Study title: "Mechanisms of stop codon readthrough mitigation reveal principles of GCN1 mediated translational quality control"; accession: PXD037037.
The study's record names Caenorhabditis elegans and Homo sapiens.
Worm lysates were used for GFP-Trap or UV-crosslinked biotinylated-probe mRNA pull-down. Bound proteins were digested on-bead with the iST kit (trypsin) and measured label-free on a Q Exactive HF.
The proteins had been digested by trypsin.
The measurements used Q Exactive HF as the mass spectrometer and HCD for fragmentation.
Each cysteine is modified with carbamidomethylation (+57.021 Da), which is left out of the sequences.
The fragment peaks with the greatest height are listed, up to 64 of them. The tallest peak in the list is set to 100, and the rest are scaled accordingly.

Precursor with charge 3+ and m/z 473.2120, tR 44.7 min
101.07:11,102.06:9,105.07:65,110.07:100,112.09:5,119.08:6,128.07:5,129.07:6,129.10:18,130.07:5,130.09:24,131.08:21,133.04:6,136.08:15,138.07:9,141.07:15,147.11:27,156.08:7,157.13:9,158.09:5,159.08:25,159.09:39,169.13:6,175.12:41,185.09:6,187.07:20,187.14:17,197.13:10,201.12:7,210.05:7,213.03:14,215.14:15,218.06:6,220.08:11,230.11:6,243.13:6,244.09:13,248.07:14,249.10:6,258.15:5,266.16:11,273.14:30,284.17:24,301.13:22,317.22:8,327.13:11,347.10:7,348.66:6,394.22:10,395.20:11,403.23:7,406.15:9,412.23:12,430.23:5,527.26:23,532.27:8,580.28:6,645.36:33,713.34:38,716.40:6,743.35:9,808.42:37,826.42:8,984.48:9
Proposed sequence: SCGEGTIWDQHK
Reliability: 99%
Close rivals: n/a
Formula: C59H88N18O21S
Theoretical neutral mass: 1416.6092 Da
Error: +3.5 ppm
Intensity explained: 42%
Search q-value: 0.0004
From protein: Chitin-binding type-2 domain-containing protein (ule-1, O01780)
Taxon: Caenorhabditis elegans
Observed mass: 1416.614 Da
Order taken from the database: S1-C2, G3-T6
Fragment annotation:
101.07 → imm(Q)
102.06 → imm(E)
110.07 → imm(H)
129.10 → y1-H2O+
130.09 → y1-NH3+
133.04 → imm(C(cam))
147.11 → y1+
159.09 → imm(W)
220.08 → a2+
244.09 → internal-GEG
248.07 → b2+
266.16 → y2-H2O+
284.17 → y2+
347.10 → internal-CGE
348.66 → y5-NH3++
394.22 → y3-H2O+
395.20 → y3-NH3+
412.23 → y3+
527.26 → y4+
713.34 → y5+
826.42 → y6+